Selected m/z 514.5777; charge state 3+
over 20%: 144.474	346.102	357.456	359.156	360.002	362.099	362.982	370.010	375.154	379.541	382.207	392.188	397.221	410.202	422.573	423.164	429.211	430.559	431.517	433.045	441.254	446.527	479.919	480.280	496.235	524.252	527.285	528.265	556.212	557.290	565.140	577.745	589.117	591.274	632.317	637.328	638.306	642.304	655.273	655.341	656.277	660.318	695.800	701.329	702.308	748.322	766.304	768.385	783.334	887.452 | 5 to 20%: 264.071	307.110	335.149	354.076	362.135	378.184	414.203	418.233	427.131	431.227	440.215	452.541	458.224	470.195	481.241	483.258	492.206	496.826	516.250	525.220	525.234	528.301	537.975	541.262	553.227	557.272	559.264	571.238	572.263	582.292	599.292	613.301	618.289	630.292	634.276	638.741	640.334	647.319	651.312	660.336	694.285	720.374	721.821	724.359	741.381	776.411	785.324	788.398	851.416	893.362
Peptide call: VDKDTTVQVDM(+15.99)M(+15.99)K (high, 99%)
Modified residues: oxidation on M11 and oxidation on M12
Chemical formula: C62H108N16O25S2
Share of listed intensity explained: 21%
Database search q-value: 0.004
Measured neutral mass: 1540.711 Da
Order not fixed by the main ion series: D2-D4, D10-K13
Ion assignments: 359.156 [int. DKD]; 362.135 [int. VDM(+15.99)]; 440.215 [b4-H2O]; 458.224 [b4]; 541.262 [b5-H2O]; 556.212 [y4]; 559.264 [b5]; 591.274 [y10-H2O 2+]; 642.304 [b6-H2O]; 655.273 [y5]; 660.318 [b6]; 721.821 [y12 2+]; 741.381 [b7-H2O]; 766.304 [y6-NH3]; 783.334 [y6]; 887.452 [b8]

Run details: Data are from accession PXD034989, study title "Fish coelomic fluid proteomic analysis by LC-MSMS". The peptides come from proteins digested with trypsin. MS/MS acquired on timsTOF Pro.